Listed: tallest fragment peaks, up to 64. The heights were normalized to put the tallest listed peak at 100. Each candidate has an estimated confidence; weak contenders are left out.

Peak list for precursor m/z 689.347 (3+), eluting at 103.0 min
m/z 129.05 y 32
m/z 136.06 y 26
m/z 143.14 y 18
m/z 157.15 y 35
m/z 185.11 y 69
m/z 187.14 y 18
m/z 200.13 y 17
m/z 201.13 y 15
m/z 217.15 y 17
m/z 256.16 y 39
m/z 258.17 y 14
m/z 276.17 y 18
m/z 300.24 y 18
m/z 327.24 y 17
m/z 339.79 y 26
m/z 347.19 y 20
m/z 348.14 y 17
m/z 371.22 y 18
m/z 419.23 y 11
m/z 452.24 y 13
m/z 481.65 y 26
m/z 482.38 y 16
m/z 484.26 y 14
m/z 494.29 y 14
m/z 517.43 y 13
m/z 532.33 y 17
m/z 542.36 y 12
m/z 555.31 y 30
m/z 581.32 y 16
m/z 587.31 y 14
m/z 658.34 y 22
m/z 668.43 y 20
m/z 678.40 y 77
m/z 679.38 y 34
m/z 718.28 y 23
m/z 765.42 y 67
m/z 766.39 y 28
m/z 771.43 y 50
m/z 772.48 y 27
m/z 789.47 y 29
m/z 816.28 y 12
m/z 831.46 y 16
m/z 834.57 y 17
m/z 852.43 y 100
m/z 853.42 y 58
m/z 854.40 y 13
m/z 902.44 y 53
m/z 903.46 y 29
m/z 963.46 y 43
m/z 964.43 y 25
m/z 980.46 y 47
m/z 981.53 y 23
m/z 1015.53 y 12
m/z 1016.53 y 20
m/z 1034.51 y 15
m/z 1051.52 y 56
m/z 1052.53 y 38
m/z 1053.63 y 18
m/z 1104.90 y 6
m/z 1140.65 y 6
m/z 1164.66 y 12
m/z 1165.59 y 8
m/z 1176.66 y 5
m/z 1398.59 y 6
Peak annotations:
- y2 +EK, 276.17
- y3 +A, 347.19
- y4 +F, 494.29
- y5 +S, 581.32
- y6 +P, 678.40
- y6^2+, 339.79
- y7 +S, 765.42
- y8 +S, 852.43
- y9 +Q, 980.46
- y10 +A, 1051.52
- y11 +L, 1164.66
- y13 +CM, 1398.59
- b2 +IA, 185.11
- b3 +A, 256.16
- b5 +VE, 484.26
- b6 +A, 555.31
- b7 +L, 668.43
- b8 +C, 771.43
- b9 +M, 902.44
- b10 +L, 1015.53
- y2-H2O, 258.17
- y9-NH3, 963.46
- y10-NH3, 1034.51
- y10-H2O^2+, 517.43
- a2, 157.15
- a4, 327.24
- y1-H2O or b3^2+, 129.05
- y6 iso1, 679.38
- y7 iso1, 766.39
- b8 iso1, 772.48
- y8 iso1, 853.42
- b9 iso1, 903.46
- y9-NH3 iso1, 964.43
- y9 iso1, 981.53
- y10 iso1, 1052.53
- y11 iso1, 1165.59
Best candidate: IAAVEALCMLAQSSPSFAEK
Certainty: 0.99
PTMs: none; Elemental formula: C90H148N22O29S2; Theoretical neutral mass: 2065.0224 Da; Share of listed intensity explained: 72%; Bond coverage: 16 of 19; Species: Mus musculus; Precursor neutral mass: 2065.019 Da; Residues whose order the peaks leave open: I1-A2, V4-E5, E19-K20

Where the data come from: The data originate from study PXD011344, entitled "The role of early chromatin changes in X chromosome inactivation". This one is from Mus musculus. Sample details: strain: TX1072 female embryonic stem cell line or derived clone; material: embryonic stem cell nuclear extract; extract: anti-FLAG immunoprecipitation, on-bead digest. Protease used: trypsin. Fragment spectra were generated by HCD and measured on Orbitrap Fusion. Fragment tolerance: 0.5 m/z.